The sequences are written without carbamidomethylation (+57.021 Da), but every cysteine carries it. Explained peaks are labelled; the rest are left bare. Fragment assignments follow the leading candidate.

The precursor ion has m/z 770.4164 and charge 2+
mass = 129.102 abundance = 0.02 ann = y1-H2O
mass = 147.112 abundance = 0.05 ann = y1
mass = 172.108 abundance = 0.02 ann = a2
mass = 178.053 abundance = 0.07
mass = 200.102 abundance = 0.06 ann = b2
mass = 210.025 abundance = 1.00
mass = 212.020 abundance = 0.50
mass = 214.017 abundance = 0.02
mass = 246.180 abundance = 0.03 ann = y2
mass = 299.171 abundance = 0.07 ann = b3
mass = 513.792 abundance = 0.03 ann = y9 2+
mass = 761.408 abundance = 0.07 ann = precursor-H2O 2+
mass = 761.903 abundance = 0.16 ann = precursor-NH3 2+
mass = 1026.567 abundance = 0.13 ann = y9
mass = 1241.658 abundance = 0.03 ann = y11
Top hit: QAVTNPHNTLFAVK (0.90)
Modified residues: none
Molecular formula: C69H110N20O20
Monoisotopic mass: 1538.8205 Da
Share of listed intensity explained: 30%
Bonds covered: 5 of 13
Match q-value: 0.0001
Protein: Chaperone protein DnaK (dnaK, Q88DU2)
Location: 57-70
Stretches of unproven order: Q1-A2, T4-N5, P6-A12

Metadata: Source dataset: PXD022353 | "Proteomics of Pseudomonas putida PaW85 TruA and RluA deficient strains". Source organism: Pseudomonas putida KT2440. Sample details: strain: PaW85 (KT2440 isogenic); material: whole cells; genotype: truA deletion; medium: M9 glucose + casamino acids; time: mid-log phase. Peptides were generated by digestion with trypsin. The instrument was LTQ Orbitrap XL.